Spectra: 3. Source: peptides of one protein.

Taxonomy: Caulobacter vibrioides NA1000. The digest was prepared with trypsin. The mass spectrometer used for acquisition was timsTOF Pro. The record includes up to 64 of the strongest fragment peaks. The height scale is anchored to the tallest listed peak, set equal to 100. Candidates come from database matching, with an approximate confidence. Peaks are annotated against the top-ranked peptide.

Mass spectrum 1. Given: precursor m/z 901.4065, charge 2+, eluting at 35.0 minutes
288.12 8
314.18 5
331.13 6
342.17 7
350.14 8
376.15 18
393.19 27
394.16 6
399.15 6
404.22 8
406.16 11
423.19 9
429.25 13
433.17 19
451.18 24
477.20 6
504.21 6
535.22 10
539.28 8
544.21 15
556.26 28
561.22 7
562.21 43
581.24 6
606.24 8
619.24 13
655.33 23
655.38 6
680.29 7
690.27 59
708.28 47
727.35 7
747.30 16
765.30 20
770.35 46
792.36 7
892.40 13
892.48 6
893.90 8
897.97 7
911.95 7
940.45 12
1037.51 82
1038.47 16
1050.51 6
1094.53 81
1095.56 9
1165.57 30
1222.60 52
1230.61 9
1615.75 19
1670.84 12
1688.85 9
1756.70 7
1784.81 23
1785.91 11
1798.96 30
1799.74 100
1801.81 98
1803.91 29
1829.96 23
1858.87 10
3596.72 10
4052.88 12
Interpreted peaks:
ion	m/z
y3+	393.19
y4+	556.26
y5+	655.33
y6+	770.35
y8+	940.45
y9+	1037.51
y10+	1094.53
y11+	1165.57
y12+	1222.60
y15+	1615.75
b3+	350.14
b4+	451.18
b7+	708.28
b8+	765.30
b4-H2O+	433.17
b5-H2O+	562.21
b6-H2O+	619.24
b7-H2O+	690.27
b8-H2O+	747.30
a4+	423.19
a7+	680.29
precursor-H2O++	892.40
precursor+	1801.81
EYT-H2O internal	376.15
EYT internal	394.16
Call: GEYTEGAGPGIDVYSMR
P(correct): 99%
Other contenders: none

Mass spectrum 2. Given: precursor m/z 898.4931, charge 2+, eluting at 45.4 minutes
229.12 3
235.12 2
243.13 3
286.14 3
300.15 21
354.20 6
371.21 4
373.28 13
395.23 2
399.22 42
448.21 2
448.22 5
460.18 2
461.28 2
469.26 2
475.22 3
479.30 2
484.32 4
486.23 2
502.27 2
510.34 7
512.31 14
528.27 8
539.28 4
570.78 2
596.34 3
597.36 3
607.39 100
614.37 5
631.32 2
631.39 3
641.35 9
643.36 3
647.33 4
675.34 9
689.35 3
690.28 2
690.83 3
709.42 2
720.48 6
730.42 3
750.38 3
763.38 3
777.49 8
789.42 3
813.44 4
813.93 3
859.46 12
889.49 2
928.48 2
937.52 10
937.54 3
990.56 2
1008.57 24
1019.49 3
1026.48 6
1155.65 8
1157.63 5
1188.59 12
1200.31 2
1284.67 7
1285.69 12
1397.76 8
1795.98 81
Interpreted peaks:
ion	m/z
y3+	373.28
y4+	510.34
y5+	607.39
y6+	720.48
y7+	777.49
y8+	937.52
y8++	469.26
y9+	1008.57
y10+	1155.65
y11+	1284.67
y12+	1397.76
y14++	813.44
b3+	300.15
b4+	399.22
b5+	512.31
b6+	641.35
b8+	859.46
b9+	1019.49
a5+	484.32
precursor-H2O++	889.49
precursor+	1795.98
PH internal	235.12
LE internal	243.13
IPHI internal	461.28
Call: GLEVIEFAC(+57.02)GIPHILK
P(correct): 99%
Other contenders: none

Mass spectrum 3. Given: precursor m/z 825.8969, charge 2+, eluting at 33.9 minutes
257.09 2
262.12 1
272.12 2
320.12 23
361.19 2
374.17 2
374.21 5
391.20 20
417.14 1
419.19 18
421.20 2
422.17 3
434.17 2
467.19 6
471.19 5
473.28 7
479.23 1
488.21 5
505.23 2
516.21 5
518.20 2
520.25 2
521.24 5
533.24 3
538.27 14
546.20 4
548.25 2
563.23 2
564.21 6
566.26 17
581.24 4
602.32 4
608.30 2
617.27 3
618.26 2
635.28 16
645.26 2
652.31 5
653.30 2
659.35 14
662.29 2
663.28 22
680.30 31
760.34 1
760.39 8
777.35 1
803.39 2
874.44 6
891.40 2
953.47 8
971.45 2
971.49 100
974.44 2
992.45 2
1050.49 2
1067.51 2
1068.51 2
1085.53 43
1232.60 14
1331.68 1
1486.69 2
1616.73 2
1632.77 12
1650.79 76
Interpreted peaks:
ion	m/z
y3+	374.21
y4+	473.28
y5+	602.32
y6+	659.35
y7+	760.39
y8+	874.44
y9+	971.49
y10+	1085.53
y11+	1232.60
y12+	1331.68
b3+	320.12
b4+	419.19
b5+	566.26
b6+	680.30
b7+	777.35
b8+	891.40
b9+	992.45
y9-H2O+	953.47
y10-H2O+	1067.51
y10-NH3+	1068.51
y14-NH3+	1486.69
b5-H2O+	548.25
b6-H2O+	662.29
b6-NH3+	663.28
b9-H2O+	974.44
a4+	391.20
a5+	538.27
a6+	652.31
precursor+	1650.79
GDV internal	272.12
VFN internal	361.19
Call: FGDVFNPNTGEVQAR
P(correct): 99%
Other contenders: none

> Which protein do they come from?
methylmalonate-semialdehyde dehydrogenase (CoA acylating) (CCNA_02357, A0A0H3CA89).

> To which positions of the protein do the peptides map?
FGDVFNPNTGEVQAR (20-34), GLEVIEFACGIPHILK (105-120), GEYTEGAGPGIDVYSMR (121-137).

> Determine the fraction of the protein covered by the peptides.
10% coverage, from 48 of 498 residues.